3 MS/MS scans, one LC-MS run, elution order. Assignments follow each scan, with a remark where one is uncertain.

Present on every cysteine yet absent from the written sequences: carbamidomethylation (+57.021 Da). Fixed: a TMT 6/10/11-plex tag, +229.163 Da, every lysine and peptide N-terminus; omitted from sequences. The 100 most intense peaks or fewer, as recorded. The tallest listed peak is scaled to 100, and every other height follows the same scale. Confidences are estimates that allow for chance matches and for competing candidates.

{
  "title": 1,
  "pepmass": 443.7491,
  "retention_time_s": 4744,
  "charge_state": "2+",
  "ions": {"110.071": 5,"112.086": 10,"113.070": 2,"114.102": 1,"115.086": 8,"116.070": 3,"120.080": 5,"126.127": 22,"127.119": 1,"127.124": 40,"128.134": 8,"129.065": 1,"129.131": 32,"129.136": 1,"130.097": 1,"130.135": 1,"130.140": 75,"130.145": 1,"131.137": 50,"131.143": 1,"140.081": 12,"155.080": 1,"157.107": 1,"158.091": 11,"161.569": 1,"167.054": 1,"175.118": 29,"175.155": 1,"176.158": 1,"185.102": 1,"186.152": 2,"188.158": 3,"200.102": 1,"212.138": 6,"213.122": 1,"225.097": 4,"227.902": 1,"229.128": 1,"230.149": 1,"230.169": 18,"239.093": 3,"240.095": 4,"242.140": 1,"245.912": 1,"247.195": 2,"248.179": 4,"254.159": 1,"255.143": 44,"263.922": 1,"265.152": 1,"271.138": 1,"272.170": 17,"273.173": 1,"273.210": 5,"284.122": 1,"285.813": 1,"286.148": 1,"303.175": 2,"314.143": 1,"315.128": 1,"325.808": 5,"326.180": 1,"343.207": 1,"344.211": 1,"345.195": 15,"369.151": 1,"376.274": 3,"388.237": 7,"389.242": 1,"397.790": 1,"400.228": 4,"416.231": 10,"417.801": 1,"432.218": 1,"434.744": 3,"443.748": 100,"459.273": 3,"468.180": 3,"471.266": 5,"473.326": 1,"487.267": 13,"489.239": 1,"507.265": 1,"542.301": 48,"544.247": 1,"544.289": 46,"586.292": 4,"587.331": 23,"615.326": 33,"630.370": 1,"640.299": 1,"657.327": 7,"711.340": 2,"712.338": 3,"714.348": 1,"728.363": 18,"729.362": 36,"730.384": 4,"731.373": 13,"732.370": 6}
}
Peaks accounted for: 443.748 [parent^2] | 130.140 [tag reporter] | 131.137 [tag reporter] | 542.301 [y6] | 544.289 [b4] | 255.143 [y2-17] | 127.124 [tag reporter] | 615.326 [b5] | 129.131 [tag reporter] | 175.118 [y1] | 587.331 [a5] | 126.127 [tag reporter] | 230.169 [cleaved tag] | 272.170 [y2] | 345.195 [b1] | 487.267 [b3] | 158.091 [y1-17] | 416.231 [b2] | 112.086 [imm R-17] | 128.134 [tag reporter] | 388.237 [a2] | 471.266 [y5] | 400.228 [y4] | 434.744 [parent-18^2] | 459.273 [a3] | 326.180 [y3-17] | 157.107 [y1-18] | 271.138 [int(AAGA)] | 127.119 [tag reporter] | 130.145 [tag reporter] | 130.135 [tag reporter] | 131.143 [tag reporter] | 129.136 [tag reporter] | 200.102 [int(AAG)] | 129.065 [int(AG)] | 254.159 [y2-18] | 389.242 [a2 13C] | 273.173 [y2 13C] | 343.207 [y3]
Proposed sequence: DAAGAPR
Confidence in the match: 85%

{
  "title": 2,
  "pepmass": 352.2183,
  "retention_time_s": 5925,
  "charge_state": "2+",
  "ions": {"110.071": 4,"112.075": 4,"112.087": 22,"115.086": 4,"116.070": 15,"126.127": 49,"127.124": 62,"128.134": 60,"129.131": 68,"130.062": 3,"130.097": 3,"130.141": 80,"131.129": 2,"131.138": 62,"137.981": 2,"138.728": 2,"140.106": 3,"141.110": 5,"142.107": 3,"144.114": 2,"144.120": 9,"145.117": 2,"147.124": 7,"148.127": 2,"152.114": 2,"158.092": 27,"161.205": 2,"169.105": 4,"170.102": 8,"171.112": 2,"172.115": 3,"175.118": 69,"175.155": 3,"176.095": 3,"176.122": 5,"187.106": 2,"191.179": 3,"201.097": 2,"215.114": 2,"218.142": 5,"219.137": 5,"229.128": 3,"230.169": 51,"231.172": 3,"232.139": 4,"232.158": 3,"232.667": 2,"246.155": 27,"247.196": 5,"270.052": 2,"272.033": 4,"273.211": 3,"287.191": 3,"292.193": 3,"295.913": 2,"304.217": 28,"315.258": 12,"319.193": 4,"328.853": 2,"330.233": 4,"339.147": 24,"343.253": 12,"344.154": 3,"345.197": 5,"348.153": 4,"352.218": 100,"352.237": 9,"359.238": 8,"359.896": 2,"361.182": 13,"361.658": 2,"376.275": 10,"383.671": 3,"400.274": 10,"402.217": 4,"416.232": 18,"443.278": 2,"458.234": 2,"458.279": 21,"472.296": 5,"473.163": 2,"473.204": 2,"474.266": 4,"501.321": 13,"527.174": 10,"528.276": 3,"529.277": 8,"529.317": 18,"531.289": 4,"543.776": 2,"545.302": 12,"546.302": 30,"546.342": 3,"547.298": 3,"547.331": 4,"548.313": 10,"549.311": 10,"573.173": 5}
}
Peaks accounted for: -
Proposed sequence: no reliable match

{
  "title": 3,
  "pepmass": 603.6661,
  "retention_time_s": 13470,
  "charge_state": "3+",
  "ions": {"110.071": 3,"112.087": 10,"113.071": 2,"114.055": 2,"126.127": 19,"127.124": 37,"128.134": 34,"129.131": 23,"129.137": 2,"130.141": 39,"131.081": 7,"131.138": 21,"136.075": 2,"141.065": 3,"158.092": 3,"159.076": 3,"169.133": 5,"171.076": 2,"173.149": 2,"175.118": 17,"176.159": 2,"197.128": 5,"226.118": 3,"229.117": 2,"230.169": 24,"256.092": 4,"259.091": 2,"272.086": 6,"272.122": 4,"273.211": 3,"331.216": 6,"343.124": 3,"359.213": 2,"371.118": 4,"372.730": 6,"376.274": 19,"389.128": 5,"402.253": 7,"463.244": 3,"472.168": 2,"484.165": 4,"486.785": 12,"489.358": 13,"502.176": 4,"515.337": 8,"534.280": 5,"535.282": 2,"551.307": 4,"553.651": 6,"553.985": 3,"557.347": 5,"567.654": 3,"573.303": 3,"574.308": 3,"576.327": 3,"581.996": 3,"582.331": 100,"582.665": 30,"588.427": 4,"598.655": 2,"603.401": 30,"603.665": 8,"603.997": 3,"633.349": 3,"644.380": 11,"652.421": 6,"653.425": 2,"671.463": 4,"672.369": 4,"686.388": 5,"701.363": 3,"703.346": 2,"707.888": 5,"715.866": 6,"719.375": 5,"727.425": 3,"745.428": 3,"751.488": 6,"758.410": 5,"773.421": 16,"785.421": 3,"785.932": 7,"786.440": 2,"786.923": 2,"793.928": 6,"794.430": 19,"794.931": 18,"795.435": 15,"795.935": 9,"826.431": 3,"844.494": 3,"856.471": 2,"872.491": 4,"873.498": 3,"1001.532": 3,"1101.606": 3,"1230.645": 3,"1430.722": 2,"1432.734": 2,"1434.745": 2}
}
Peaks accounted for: 582.331 [parent-64^3] | 130.141 [tag reporter] | 127.124 [tag reporter] | 128.134 [tag reporter] | 582.665 [parent-64^3 13C] | 230.169 [cleaved tag] | 129.131 [tag reporter] | 131.138 [tag reporter] | 126.127 [tag reporter] | 175.118 [y1] | 773.421 [b5] | 644.380 [b4] | 112.087 [imm R-17] | 603.665 [parent^3] | 515.337 [b3] | 402.253 [b2] | 331.216 [b1] | 872.491 [b6] | 603.997 [parent^3 13C] | 1001.532 [b7] | 745.428 [a5] | 844.494 [a6] | 158.092 [y1-17] | 873.498 [y5-64] | 1230.645 [y8-64] | 1101.606 [y7-64] | 129.137 [tag reporter]
Proposed sequence: TAIEEVEM[Oxidation]KER
Confidence in the match: 90%

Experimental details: organism=Chlamydomonas reinhardtii. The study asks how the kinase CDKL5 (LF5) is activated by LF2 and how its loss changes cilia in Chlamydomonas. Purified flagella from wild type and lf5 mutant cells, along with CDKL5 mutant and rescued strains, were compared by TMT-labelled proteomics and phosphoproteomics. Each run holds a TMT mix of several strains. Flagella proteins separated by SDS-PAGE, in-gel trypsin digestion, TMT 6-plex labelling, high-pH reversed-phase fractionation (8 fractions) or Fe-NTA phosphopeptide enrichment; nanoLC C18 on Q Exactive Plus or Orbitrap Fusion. Conditions of this sample: method: TMT 6-plex, Q Exactive Plus. The digest was prepared with trypsin. These are HCD spectra.